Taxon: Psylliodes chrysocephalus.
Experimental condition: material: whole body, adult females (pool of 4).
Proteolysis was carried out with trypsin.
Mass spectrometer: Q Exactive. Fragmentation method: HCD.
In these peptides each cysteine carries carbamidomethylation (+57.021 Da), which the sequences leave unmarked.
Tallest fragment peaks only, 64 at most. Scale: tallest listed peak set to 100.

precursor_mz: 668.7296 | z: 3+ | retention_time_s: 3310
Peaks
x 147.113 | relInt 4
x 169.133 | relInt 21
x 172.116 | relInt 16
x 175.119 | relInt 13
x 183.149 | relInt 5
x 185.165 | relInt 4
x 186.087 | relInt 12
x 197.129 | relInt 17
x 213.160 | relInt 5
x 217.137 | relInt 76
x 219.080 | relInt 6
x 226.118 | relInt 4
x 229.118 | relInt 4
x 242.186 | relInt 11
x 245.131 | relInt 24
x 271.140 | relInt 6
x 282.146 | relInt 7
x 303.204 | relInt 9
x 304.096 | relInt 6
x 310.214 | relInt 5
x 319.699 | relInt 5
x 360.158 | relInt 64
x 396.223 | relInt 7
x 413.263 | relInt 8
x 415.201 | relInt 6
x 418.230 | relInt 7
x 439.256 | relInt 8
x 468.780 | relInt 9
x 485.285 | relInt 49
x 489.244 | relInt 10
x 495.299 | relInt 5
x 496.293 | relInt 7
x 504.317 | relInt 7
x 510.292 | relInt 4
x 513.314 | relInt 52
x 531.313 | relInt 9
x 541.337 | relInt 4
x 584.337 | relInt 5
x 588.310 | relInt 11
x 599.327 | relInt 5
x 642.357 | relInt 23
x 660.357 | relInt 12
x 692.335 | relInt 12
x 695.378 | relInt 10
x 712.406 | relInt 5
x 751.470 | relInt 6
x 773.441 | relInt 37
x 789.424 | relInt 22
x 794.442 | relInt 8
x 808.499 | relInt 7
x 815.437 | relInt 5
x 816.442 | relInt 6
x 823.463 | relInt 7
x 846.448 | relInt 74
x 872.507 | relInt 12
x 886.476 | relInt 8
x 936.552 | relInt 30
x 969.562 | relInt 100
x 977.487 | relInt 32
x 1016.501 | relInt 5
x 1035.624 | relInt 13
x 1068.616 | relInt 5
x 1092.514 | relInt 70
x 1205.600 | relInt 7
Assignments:
147.113: y(1) +K
303.204: y(3) +GV
418.230: y(4) +D
531.313: y(5) +I
660.357: y(6) +E
773.441: y(7) +L
872.507: y(8) +V
969.562: y(9) +P
485.285: y(9)(2+)
242.186: b(2) +IK
541.337: b(5) +PTT
319.699: b(6)(2+) +P
751.470: b(7) +I
808.499: b(8) +G
936.552: b(9) +Q
468.780: b(9)(2+)
1035.624: b(10) +V
310.214: internal PVL
396.223: internal PIGQ
439.256: internal PVLE
510.292: internal PTTPI
Potential peptides: {"IKPTTPIGQVPVLEIDGVK": 0.99}
Mods: none
Monoisotopic mass: 2003.1667 Da
Mass error: +0.1 ppm
Bonds covered: 14 of 18
Protein: glutathione transferase (PSYICH_LOCUS2917, A0A9P0CLF4)
Position in protein: 43-61
Protein's organism: Psylliodes chrysocephalus
Neutral mass: 2003.167 Da